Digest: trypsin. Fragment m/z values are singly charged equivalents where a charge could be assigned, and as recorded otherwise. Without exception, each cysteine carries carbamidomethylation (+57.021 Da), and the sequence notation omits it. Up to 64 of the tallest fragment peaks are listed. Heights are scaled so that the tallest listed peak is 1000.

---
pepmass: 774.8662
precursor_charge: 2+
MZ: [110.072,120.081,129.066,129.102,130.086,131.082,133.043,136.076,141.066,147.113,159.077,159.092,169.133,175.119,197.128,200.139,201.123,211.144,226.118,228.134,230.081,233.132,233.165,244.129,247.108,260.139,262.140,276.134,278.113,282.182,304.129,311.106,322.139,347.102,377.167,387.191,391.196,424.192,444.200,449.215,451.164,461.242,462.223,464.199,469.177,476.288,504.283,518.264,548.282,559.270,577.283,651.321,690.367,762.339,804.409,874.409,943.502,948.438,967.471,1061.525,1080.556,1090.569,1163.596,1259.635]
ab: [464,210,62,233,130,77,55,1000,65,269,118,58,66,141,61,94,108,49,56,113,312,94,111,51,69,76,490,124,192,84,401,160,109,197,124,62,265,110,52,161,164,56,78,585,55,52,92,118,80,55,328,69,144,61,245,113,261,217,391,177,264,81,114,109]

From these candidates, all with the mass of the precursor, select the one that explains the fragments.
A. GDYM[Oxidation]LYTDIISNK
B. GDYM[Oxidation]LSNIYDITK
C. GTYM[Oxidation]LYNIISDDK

Choice C, GTYM[Oxidation]LYNIISDDK.

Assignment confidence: 99%
Marked peaks: 147.113 -> y1 +K | 262.140 -> y2 +D | 377.167 -> y3 +D | 464.199 -> y4 +S | 577.283 -> y5 +I | 690.367 -> y6 +I | 804.409 -> y7 +N | 967.471 -> y8 +Y | 1080.556 -> y9 +L | 159.077 -> b2 +GT | 322.139 -> b3 +Y | 469.177 -> b4 +M[Oxidation] | 129.102 -> y1-H2O | 130.086 -> y1-NH3 | 244.129 -> y2-H2O | 559.270 -> y5-H2O | 1163.596 -> y10-CH4SO | 141.066 -> b2-H2O | 304.129 -> b3-H2O | 451.164 -> b4-H2O | 518.264 -> b5-CH4SO | 131.082 -> a2 | 200.139 -> internal NI-CO | 201.123 -> internal IS | 228.134 -> internal NI | 278.113 -> internal YN | 311.106 -> internal YM[Oxidation] | 391.196 -> internal LYN | 424.192 -> internal YM[Oxidation]L | 504.283 -> internal LYNI | 136.076 -> Y immonium